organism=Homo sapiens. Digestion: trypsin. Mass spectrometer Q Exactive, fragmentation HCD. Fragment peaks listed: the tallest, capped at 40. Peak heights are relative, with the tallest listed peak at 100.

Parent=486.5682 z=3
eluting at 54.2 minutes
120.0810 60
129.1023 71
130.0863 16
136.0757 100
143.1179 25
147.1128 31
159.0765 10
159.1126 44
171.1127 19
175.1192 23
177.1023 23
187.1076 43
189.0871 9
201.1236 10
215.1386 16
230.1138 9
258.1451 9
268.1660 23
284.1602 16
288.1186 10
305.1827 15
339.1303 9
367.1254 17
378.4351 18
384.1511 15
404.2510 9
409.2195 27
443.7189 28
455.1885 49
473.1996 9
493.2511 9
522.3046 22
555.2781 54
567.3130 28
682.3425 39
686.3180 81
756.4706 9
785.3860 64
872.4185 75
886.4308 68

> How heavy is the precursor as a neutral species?
Evaluating 3 × (m/z − 1.00728) gives 1456.683 Da.

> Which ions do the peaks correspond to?
147.1128: y1
404.2510: y3
567.3130: y4
284.1602: y4^2+
682.3425: y5
886.4308: y7
443.7189: y7^2+
493.2511: y8^2+
473.1996: b5
129.1023: y1-H2O
130.0863: y1-NH3
258.1451: y2-H2O
384.1511: b4-H2O
455.1885: b5-H2O
143.1179: internal-AV-CO
159.0765: internal-SA
171.1127: internal-AV
230.1138: internal-SAA
120.0810: imm. F
136.0757: imm. Y

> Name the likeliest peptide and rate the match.
QDSAAVGFDYKEK (0.99)

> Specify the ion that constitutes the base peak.
mz=136.0757; ion=imm. Y; description=the immonium ion of tyrosine

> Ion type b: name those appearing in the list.
b5.

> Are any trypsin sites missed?
The number of missed sites is 1: after K11.

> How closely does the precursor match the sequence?
The theoretical m/z is 486.5684, which gives an error of -0.4 ppm.